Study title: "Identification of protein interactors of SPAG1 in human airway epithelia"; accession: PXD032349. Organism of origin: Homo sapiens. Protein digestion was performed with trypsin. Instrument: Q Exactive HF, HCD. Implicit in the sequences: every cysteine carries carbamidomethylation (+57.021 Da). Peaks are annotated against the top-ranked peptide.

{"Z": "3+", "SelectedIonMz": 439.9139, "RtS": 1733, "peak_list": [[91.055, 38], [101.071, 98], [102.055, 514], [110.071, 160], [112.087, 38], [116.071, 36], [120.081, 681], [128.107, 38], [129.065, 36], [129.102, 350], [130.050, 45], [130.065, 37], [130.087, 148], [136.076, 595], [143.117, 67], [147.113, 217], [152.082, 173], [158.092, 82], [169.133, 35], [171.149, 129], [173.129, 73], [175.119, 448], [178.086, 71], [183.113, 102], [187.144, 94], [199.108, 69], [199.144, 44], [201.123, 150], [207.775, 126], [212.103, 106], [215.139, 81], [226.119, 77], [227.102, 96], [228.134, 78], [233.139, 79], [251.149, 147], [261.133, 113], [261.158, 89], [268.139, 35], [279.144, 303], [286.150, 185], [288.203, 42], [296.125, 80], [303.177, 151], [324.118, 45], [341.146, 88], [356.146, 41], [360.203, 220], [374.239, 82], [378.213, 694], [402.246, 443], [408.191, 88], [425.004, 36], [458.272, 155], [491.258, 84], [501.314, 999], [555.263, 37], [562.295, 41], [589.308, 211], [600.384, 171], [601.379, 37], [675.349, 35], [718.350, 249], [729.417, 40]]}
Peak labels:
| m/z | ion |
|---|---|
| 101.071 | imm Q |
| 102.055 | imm E |
| 110.071 | imm H |
| 112.087 | imm R-NH3 |
| 152.082 | a1+ |
| 158.092 | y1-NH3+ |
| 171.149 | VV-CO internal |
| 175.119 | y1+ |
| 199.144 | VV internal |
| 212.103 | PN internal |
| 228.134 | VQ internal |
| 251.149 | a2+ |
| 261.133 | b2-H2O+ |
| 279.144 | b2+ |
| 286.150 | y2-NH3+ |
| 303.177 | y2+ |
| 341.146 | PNE internal |
| 360.203 | b3-H2O+ |
| 378.213 | b3+ |
| 402.246 | y3+ |
| 501.314 | y4+ |
| 589.308 | b5+ |
| 600.384 | y5+ |
| 718.350 | b6+ |
| 729.417 | y6+ |
Interpretation: (ac)-HVVPNEVVVQR (0.70)